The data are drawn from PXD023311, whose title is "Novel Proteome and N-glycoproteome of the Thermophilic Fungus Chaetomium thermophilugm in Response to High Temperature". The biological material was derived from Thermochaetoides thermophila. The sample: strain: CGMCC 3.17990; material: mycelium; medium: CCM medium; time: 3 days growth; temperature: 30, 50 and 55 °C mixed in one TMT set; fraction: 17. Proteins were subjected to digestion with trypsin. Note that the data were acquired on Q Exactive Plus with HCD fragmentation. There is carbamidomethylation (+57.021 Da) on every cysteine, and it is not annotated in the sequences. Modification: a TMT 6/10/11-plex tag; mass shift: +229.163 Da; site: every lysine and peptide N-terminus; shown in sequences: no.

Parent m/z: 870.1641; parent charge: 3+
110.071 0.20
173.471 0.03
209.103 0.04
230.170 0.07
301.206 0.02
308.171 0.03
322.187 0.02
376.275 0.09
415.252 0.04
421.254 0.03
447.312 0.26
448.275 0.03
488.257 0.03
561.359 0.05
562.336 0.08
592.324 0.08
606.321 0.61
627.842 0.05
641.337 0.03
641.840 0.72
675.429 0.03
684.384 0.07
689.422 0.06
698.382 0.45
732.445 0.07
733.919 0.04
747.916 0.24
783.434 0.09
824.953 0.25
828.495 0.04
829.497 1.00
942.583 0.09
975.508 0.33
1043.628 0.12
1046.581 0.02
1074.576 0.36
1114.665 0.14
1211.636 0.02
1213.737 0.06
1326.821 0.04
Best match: AFLQGNDVHALVATLPGIDAK
Confidence in the match: secure
PTMs: only the fixed ones | Molecular formula: C113[13C]8H196N28[15N]2O33 | Monoisotopic mass: 2607.4790 Da | Error: -3.3 ppm | Cleavages seen: 18 of 20 | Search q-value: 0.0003 | From protein: Fatty acid synthase subunit beta (CTHT_0037750, G0S867) | Residues: 112-132 | Species: Chaetomium thermophilum | Neutral mass: 2607.470 Da | Residues the ladder does not order: G5-D7
Fragment matches:
110.071	Imm-H
209.103	internal-HA
230.170	whole tag
301.206	b_1
308.171	internal-VHA
322.187	internal-HAL
376.275	y_1
415.252	y_6++
421.254	internal-VHAL
447.312	y_2
448.275	b_2
561.359	b_3
562.336	y_3
606.321	b_9++
641.840	b_10++
675.429	y_4
689.422	b_4
698.382	b_11++
732.445	y_5
747.916	b_12++
783.434	b_13++
824.953	b_14-H2O++
829.497	y_6
942.583	y_7
975.508	b_7
1043.628	y_8
1046.581	a_8
1074.576	b_8
1114.665	y_9
1211.636	b_9
1213.737	y_10
1326.821	y_11